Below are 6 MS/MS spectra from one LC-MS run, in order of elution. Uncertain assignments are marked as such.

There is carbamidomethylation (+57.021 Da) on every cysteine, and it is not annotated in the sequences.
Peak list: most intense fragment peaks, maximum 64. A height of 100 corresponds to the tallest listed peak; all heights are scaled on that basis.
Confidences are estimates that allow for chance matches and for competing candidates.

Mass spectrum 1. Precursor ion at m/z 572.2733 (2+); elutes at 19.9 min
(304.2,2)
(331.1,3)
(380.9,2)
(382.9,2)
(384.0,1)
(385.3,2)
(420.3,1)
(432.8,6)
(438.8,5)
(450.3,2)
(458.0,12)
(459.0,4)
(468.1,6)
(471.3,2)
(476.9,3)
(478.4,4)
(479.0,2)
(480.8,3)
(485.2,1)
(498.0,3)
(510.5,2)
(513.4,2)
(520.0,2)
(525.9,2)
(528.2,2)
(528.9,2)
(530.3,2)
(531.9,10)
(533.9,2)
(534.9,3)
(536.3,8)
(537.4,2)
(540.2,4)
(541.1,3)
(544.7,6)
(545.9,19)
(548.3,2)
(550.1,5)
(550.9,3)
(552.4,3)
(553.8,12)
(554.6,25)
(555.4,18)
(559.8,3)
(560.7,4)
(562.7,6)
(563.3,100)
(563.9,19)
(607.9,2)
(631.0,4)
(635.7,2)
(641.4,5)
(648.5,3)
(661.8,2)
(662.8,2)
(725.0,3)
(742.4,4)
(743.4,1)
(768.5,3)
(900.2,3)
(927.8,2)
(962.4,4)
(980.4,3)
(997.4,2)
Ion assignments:
ion	m/z
y(4)	478.4
y(5)	641.4
y(6)	742.4
b(4)-17	385.3
b(9)-17	980.4
precursor-18^2	563.3
y(6)+i	743.4
Ranked matches:
- QDGTTYM[+15.9949]LAK [80%]

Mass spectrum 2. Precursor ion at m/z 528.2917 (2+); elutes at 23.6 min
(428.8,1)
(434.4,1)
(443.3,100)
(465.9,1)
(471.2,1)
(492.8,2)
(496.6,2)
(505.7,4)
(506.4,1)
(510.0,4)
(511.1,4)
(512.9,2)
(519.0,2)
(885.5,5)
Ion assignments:
ion	m/z
y(8)	885.5
y(8)^2	443.3
Ranked matches:
- GLPADNEIVK [35%]

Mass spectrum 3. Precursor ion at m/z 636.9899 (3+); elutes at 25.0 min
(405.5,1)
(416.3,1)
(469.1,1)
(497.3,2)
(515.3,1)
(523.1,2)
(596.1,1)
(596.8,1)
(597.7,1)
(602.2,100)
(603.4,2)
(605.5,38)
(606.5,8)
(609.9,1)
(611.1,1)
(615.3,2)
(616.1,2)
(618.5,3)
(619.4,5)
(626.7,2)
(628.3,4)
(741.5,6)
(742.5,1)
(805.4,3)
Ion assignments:
ion	m/z
y(6)	628.3
y(15)^2	741.5
y(17)^2	805.4
b(14)^2	605.5
Ranked matches:
- KGGGGAMGFSSGSEALPTAVK [90%]
Modifications: none; Formula: C81H133N23O28S; Mass error: +3.5 ppm; Protein: Chaperone protein DNAJ, putative (28H13.330, Q586W6)

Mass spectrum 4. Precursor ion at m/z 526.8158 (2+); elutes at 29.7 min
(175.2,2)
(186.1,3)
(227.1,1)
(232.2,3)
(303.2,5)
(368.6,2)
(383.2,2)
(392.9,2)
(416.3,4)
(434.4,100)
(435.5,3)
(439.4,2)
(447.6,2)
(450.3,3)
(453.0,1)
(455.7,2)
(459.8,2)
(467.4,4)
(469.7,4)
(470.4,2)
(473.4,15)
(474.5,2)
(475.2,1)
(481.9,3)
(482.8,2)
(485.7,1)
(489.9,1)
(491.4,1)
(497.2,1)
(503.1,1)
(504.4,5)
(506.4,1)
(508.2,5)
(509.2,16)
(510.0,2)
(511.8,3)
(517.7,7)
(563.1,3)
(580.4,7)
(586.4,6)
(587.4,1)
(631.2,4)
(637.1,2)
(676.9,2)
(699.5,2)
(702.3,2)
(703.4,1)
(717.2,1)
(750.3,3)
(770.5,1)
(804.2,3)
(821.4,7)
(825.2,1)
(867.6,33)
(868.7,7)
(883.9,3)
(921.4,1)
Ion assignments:
ion	m/z
y(3)	416.3
y(4)	473.4
y(5)	586.4
b(4)	467.4
b(5)	580.4
y(4)+i	474.5
y(5)+i	587.4
Ranked matches:
- HLTDIGKLR [45%]

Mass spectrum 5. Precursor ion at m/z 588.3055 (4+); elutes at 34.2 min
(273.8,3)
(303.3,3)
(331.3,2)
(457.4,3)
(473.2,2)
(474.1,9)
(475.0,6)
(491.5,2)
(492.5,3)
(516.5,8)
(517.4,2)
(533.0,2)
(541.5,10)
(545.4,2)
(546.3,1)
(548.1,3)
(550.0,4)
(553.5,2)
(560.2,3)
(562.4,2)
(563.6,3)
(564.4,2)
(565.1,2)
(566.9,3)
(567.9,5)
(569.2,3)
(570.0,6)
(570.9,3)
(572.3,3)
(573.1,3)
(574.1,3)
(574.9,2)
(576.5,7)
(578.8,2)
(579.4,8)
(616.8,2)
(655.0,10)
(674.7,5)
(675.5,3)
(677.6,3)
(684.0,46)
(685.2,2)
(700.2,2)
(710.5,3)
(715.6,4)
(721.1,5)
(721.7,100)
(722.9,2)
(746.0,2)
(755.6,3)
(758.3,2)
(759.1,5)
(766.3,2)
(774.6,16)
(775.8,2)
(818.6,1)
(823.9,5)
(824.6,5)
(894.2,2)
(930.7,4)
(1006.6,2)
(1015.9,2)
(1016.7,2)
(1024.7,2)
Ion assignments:
ion	m/z
y(2)	303.3
y(13)^2	710.5
y(13)^3	474.1
y(15)^2	774.6
y(19)^3	655.0
y(20)^3	684.0
y(21)^3	721.7
Ranked matches:
- STLSDSLVGAAGIIKM[+15.9949]EDAGDKR [95%]
Modifications: oxidation on M16; Formula: C97H168N28O37S; Mass error: +3.5 ppm; Protein: Elongation factor 2 (Tb10.70.2650, Q38BE4)

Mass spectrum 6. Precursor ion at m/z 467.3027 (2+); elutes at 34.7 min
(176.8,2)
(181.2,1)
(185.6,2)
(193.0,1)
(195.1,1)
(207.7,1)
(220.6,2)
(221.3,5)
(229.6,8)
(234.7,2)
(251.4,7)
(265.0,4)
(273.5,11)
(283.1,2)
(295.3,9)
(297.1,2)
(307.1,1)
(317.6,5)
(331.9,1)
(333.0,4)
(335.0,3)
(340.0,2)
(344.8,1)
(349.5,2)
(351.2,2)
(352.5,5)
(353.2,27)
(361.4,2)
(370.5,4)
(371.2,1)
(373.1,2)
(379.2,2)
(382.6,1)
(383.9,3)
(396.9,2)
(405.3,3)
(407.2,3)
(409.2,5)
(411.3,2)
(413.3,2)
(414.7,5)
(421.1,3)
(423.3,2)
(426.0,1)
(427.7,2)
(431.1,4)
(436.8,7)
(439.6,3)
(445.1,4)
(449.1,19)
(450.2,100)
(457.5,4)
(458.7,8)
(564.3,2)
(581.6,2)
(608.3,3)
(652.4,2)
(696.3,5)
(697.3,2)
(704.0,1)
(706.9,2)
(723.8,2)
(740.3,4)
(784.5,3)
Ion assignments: none made
Ranked matches: not identified

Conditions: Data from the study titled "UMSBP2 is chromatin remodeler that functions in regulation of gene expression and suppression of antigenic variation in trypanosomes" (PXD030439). Material from Trypanosoma brucei was analysed. Cell lysate passed over TbUMSBP2 affinity column; high-salt eluates separated by SDS-PAGE, bands excised and trypsin-digested; peptides analysed by LC-MS/MS on LTQ Orbitrap. Proteins were cut into peptides with trypsin. Mass spectrometer: LTQ Orbitrap. Fragmentation method: CID. Fragment tolerance: 0.5 m/z.